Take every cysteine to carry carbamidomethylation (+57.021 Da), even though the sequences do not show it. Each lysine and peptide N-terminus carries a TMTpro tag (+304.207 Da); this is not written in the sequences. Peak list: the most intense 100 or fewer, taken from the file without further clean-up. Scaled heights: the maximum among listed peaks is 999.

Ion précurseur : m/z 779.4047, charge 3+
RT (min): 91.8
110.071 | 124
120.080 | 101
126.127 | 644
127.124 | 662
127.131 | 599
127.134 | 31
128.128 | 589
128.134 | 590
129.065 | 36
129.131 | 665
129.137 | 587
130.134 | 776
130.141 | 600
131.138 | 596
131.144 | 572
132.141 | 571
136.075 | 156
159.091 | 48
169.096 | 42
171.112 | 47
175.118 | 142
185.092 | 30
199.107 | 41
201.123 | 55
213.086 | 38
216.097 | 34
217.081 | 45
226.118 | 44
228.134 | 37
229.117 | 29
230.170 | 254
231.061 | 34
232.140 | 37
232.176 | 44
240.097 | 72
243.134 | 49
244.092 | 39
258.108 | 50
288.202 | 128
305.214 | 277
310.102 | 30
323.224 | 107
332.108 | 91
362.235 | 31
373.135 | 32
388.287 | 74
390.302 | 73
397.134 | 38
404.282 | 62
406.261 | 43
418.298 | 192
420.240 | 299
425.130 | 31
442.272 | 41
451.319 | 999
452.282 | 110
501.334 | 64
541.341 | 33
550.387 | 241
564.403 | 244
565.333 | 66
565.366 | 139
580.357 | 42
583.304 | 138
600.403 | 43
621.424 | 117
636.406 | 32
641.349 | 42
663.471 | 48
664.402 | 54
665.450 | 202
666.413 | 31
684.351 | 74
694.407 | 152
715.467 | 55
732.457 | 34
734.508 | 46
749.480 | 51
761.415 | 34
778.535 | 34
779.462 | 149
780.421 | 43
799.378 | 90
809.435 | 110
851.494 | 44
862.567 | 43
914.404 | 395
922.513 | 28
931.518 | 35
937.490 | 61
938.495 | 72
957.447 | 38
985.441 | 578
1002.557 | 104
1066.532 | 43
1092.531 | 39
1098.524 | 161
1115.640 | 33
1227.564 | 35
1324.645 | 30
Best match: N(deam)YTDDAIETDDLTIK
Est. probability: 99%
PTMs: deamidation on N1
Chemical formula: C89[13C]14H164N18[15N]4O38
Calculated mass: 2335.1928 Da
Precursor mass error: -0.2 ppm
Share of listed intensity explained: 71%
Cleavages seen: 11 of 14
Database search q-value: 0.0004
From protein: Proteasome subunit alpha type-7 (Psma7, Q9Z2U0)
Taxon: Mus musculus
Neutral mass: 2335.192 Da
Ion assignments: y(1) (451.319), tag reporter (130.134), tag reporter (129.131), tag reporter (127.124), tag reporter (126.127), tag reporter (130.141), tag reporter (127.131), tag reporter (131.138), tag reporter (128.134), tag reporter (128.128), tag reporter (129.137), b(6) (985.441), tag reporter (131.144), tag reporter (132.141), b(5) (914.404), b(1) (420.240), whole tag (305.214), y(2) (564.403), y(3) (665.450), b(7) (1098.524), imm Y (136.075), b(2) (583.304), internal TDD (332.108), b(4) (799.378), b(3) (684.351), a(6) (957.447), b(8) (1227.564), tag reporter (127.134)

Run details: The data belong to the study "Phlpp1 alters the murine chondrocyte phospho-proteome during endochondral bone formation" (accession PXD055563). Species of origin: Mus musculus. Sample conditions: material: chondrocytes; extract: total protein (unenriched); fraction: 10. Enzyme used for proteolysis: trypsin. Source instrument: Orbitrap Fusion Lumos.